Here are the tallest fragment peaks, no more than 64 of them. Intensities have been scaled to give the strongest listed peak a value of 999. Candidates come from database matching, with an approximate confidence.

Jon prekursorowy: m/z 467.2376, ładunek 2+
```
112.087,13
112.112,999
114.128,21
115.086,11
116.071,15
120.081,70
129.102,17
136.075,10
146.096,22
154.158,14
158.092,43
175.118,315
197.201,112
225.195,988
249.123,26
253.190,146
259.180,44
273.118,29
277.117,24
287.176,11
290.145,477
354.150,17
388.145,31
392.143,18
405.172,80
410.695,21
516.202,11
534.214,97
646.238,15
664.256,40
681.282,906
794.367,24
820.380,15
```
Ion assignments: y1 +R (175.118) | y2 +D (290.145) | y3 +D (405.172) | y4 +E (534.214) | y5 +F (681.282) | y6 +I (794.367) | b2 +[Delta:H(2)C(2)]-II (253.190) | y1-NH3 (158.092) | y2-NH3 (273.118) | y3-NH3 (388.145) | y4-H2O (516.202) | y5-NH3 (664.256) | a1 (112.112) | a2 (225.195) | int FE-CO (249.123) | int FE (277.117) | int FED (392.143) | imm R-NH3 (112.087) | imm F (120.081)
Sequence: [Delta:H(2)C(2)]-IIFEDDR
How sure: moderate
Neutral mass: 932.461 Da

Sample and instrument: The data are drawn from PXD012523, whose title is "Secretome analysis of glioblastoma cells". organism=Homo sapiens. The study asks which proteins glioblastoma cells secrete under hypoxia in a PERK-dependent way. Conditioned serum-free media from LN308 cells were collected after 72 h under hypoxia or normoxia, with or without the PERK inhibitor GSK2606414, and analysed by label-free shotgun proteomics. Proteolytic enzyme: trypsin. How were the spectra acquired? On Q Exactive, using HCD.